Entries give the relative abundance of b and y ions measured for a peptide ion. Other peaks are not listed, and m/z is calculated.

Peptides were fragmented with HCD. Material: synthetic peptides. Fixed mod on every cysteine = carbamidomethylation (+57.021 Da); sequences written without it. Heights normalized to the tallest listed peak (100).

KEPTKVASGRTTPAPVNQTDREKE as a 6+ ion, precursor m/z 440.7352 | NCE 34
<peaks>
148.060, 33 <y1>
258.145, 6 <b2>
276.155, 7 <y2>
292.674, 2 <b5^2>
338.667, 1 <y5^2>
342.208, 13 <b6^2>
352.205, 2 <b10^3>
355.198, 3 <b3>
377.727, 5 <b7^2>
385.888, 2 <b11^3>
389.190, 4 <y6^2>
405.870, 14 <y10^3>
419.570, 100 <b12^3>
421.243, 3 <b8^2>
451.921, 12 <b13^3>
453.220, 6 <y7^2>
456.245, 4 <b4>
475.600, 42 <b14^3>
510.241, 40 <y8^2>
529.265, 10 <y14^3>
559.775, 12 <y9^2>
561.299, 10 <y4>
584.340, 24 <b5>
600.306, 5 <y16^3>
608.302, 21 <y10^2>
628.852, 15 <b12^2>
655.357, 3 <b19^3>
676.326, 6 <y5>
712.896, 11 <b14^2>
761.423, 2 <b15^2>
777.374, 15 <y6>
905.432, 5 <y7>
1019.475, 5 <y8>
1118.544, 3 <y9>
</peaks>

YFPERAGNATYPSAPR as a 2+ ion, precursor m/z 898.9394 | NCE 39
<peaks>
175.119, 82 <y1>
272.172, 86 <y2>
311.139, 39 <b2>
343.209, 31 <y3>
527.294, 100 <y5>
630.826, 37 <y12^2>
690.357, 44 <y6>
693.336, 12 <b5>
695.347, 11 <y13^2>
743.873, 26 <y14^2>
763.357, 18 <b14^2>
791.405, 43 <y7>
862.442, 51 <y8>
935.437, 12 <b8>
976.485, 24 <y9>
1006.474, 17 <b9>
1033.506, 78 <y10>
1104.543, 87 <y11>
1107.522, 28 <b10>
1270.585, 33 <b11>
</peaks>

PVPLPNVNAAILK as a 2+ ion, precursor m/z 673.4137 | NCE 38
<peaks>
147.113, 17 <y1>
197.128, 62 <b2>
260.197, 19 <y2>
294.181, 16 <b3>
373.281, 7 <y3>
407.265, 5 <b4>
444.318, 12 <y4>
470.285, 87 <y9^2>
515.355, 12 <y5>
526.827, 6 <y10^2>
575.353, 2 <y11^2>
624.887, 1 <y12^2>
629.398, 23 <y6>
728.466, 19 <y7>
842.509, 22 <y8>
939.562, 100 <y9>
973.547, 1 <b10>
1052.646, 5 <y10>
1149.699, 20 <y11>
</peaks>

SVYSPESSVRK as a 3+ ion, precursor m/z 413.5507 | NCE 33
<peaks>
147.113, 9 <y1>
187.108, 16 <b2>
288.677, 1 <y5^2>
303.214, 3 <y2>
350.171, 2 <b3>
353.198, 2 <y6^2>
401.725, 100 <y7^2>
402.282, 4 <y3>
437.203, 1 <b4>
445.241, 17 <y8^2>
489.314, 13 <y4>
526.772, 1 <y9^2>
576.346, 73 <y5>
705.389, 48 <y6>
802.442, 53 <y7>
889.474, 8 <y8>
</peaks>

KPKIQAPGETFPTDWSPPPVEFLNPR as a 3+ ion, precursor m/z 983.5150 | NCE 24
<peaks>
175.119, 1 <y1>
226.155, 2 <b2>
272.172, 4 <y2>
354.250, 1 <b3>
386.215, 2 <y3>
467.334, 1 <b4>
475.277, 1 <b9^2>
486.269, 3 <y8^2>
499.299, 1 <y4>
525.801, 1 <b10^2>
534.795, 14 <y9^2>
583.322, 100 <y10^2>
595.393, 1 <b5>
599.335, 4 <b11^2>
626.838, 6 <y11^2>
646.367, 3 <y5>
647.861, 1 <b12^2>
666.430, 4 <b6>
698.385, 2 <b13^2>
719.878, 1 <y12^2>
755.899, 10 <b14^2>
763.482, 1 <b7>
775.410, 2 <y6>
777.391, 1 <y13^2>
820.504, 1 <b8>
827.915, 2 <y14^2>
848.938, 14 <b15^2>
876.441, 8 <y15^2>
892.454, 39 <b16^2>
940.981, 6 <b17^2>
949.547, 1 <b9>
949.975, 1 <y16^2>
971.531, 6 <y8>
989.507, 1 <b18^2>
1050.594, 1 <b10>
1068.584, 15 <y9>
1087.568, 1 <b20^2>
1142.058, 1 <y20^2>
1152.089, 1 <b21^2>
1165.636, 45 <y10>
1177.576, 1 <y21^2>
1197.663, 9 <b11>
1225.623, 1 <b22^2>
1252.668, 12 <y11>
1282.165, 1 <b23^2>
1339.187, 1 <b24^2>
1362.195, 1 <y24^2>
1395.763, 1 <b13>
1438.748, 3 <y12>
1510.790, 2 <b14>
1553.775, 1 <y13>
1654.822, 1 <y14>
1696.869, 2 <b15>
1751.875, 1 <y15>
1783.901, 9 <b16>
</peaks>

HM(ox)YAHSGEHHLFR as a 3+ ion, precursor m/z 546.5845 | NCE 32
<peaks>
175.119, 81 <y1>
218.139, 51 <y3^2>
285.102, 23 <b2>
286.669, 34 <y4^2>
322.187, 11 <y2>
355.198, 33 <y5^2>
435.271, 46 <y3>
448.230, 14 <y7^2>
465.182, 10 <b8^2>
491.746, 34 <y8^2>
533.712, 11 <b9^2>
560.276, 66 <y9^2>
572.330, 83 <y4>
595.794, 36 <y10^2>
677.326, 100 <y11^2>
709.389, 38 <y5>
750.844, 43 <y12^2>
838.432, 11 <y6>
895.453, 34 <y7>
982.485, 54 <y8>
</peaks>

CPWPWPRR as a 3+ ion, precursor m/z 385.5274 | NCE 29
<peaks>
175.119, 25 <y1>
214.640, 4 <y3^2>
307.680, 4 <y4^2>
356.206, 100 <y5^2>
428.273, 23 <y3>
444.170, 3 <b3>
449.246, 49 <y6^2>
497.772, 24 <y7^2>
711.405, 17 <y5>
</peaks>

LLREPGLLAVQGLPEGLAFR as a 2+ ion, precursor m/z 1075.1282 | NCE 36
<peaks>
175.119, 78 <y1>
227.175, 24 <b2>
322.187, 11 <y2>
383.277, 69 <b3>
393.224, 13 <y3>
506.309, 5 <y4>
512.319, 50 <b4>
531.837, 5 <b10^2>
563.330, 100 <y5>
595.866, 3 <b11^2>
609.372, 2 <b5>
624.377, 14 <b12^2>
666.393, 5 <b6>
692.373, 4 <y6>
779.477, 11 <b7>
789.425, 58 <y7>
819.472, 6 <y16^2>
892.561, 12 <b8>
902.509, 11 <y8>
959.531, 32 <y9>
962.044, 10 <y18^2>
963.599, 19 <b9>
1018.586, 5 <y19^2>
1062.667, 16 <b10>
1087.589, 25 <y10>
1186.658, 24 <y11>
1190.726, 11 <b11>
1247.747, 19 <b12>
1257.695, 37 <y12>
1360.831, 31 <b13>
1370.779, 20 <y13>
1457.884, 2 <b14>
1483.863, 5 <y14>
1540.885, 7 <y15>
1586.927, 17 <b15>
1637.937, 60 <y16>
1643.948, 2 <b16>
1766.980, 18 <y17>
1975.137, 3 <b19>
</peaks>

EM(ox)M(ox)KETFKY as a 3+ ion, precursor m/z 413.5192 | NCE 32
<peaks>
182.081, 97 <y1>
229.126, 3 <y3^2>
277.085, 4 <b2>
279.650, 8 <y4^2>
310.176, 100 <y2>
341.133, 1 <b5^2>
344.171, 4 <y5^2>
408.219, 15 <y6^2>
457.245, 48 <y3>
481.736, 14 <y7^2>
529.238, 6 <b8^2>
552.216, 3 <b4>
555.254, 4 <y8^2>
558.292, 37 <y4>
681.258, 2 <b5>
687.335, 15 <y5>
782.306, 1 <b6>
815.430, 4 <y6>
</peaks>

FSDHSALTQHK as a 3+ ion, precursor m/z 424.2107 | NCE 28
<peaks>
147.113, 7 <y1>
235.108, 4 <b2>
244.100, 2 <b4^2>
257.143, 3 <y4^2>
284.172, 11 <y2>
287.616, 3 <b5^2>
313.685, 3 <y5^2>
323.135, 3 <b6^2>
379.677, 1 <b7^2>
392.719, 4 <y7^2>
412.230, 4 <y3>
430.201, 1 <b8^2>
461.249, 26 <y8^2>
487.194, 3 <b4>
513.278, 24 <y4>
518.762, 19 <y9^2>
562.278, 100 <y10^2>
574.226, 2 <b5>
626.362, 11 <y5>
645.263, 10 <b6>
697.399, 8 <y6>
758.347, 3 <b7>
784.431, 12 <y7>
</peaks>

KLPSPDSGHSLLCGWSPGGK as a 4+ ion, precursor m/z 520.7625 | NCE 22
<peaks>
147.113, 2 <y1>
179.608, 5 <y4^2>
223.124, 5 <y5^2>
242.186, 3 <b2>
261.156, 5 <y3>
262.166, 1 <b5^2>
316.164, 5 <y6^2>
344.674, 3 <y7^2>
358.208, 28 <y4>
424.690, 13 <y8^2>
445.241, 39 <y5>
464.903, 7 <b13^3>
483.910, 2 <b14^3>
503.751, 5 <b10^2>
545.936, 9 <b15^3>
560.293, 27 <b11^2>
574.947, 5 <b16^3>
613.621, 6 <y18^3>
616.835, 50 <b12^2>
631.320, 13 <y6>
638.351, 2 <b6>
688.341, 35 <y7>
696.851, 100 <b13^2>
725.361, 30 <b14^2>
818.401, 4 <b15^2>
848.372, 4 <y8>
861.917, 2 <b16^2>
</peaks>

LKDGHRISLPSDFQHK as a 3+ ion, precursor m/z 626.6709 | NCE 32
<peaks>
147.113, 13 <y1>
242.186, 11 <b2>
284.172, 22 <y2>
357.213, 8 <b3>
410.743, 2 <b7^2>
412.230, 2 <y3>
429.709, 27 <y7^2>
454.259, 15 <b8^2>
486.251, 2 <y8^2>
510.801, 22 <b9^2>
551.294, 3 <b5>
559.299, 15 <y4>
586.309, 1 <y10^2>
602.844, 1 <b11^2>
660.357, 10 <b12^2>
674.326, 4 <y5>
707.395, 2 <b6>
732.889, 6 <y12^2>
733.891, 7 <b13^2>
761.400, 44 <y13^2>
797.920, 10 <b14^2>
818.913, 100 <y14^2>
820.479, 1 <b7>
858.410, 38 <y7>
866.450, 4 <b15^2>
882.961, 14 <y15^2>
907.511, 5 <b8>
971.495, 2 <y8>
1020.595, 13 <b9>
1058.526, 3 <y9>
1171.611, 1 <y10>
1319.707, 1 <b12>
1594.834, 1 <b14>
</peaks>